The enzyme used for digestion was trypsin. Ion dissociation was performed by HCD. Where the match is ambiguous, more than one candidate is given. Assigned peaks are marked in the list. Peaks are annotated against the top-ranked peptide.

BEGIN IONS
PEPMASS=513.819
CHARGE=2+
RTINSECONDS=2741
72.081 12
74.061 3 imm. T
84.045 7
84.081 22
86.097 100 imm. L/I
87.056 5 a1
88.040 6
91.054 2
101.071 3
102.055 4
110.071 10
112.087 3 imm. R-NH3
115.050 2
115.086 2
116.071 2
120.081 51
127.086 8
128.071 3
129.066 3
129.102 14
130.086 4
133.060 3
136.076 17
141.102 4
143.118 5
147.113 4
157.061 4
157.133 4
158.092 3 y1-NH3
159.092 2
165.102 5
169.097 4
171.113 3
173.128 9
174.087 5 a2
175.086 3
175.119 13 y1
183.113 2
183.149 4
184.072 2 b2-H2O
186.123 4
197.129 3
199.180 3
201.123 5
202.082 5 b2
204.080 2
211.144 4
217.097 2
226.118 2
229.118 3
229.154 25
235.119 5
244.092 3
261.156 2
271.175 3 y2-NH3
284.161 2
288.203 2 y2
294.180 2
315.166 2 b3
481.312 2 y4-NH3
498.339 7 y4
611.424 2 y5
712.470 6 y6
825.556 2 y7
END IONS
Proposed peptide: NSLTLPILR, strong
Mods: none
Formula: C46H83N13O13
Calculated mass: 1025.6233 Da
Explained intensity: 36%
Measured neutral mass: 1025.623 Da
Cleavage: one end was not made by the enzyme
Residues the ladder does not order: N1-S2, P6-I7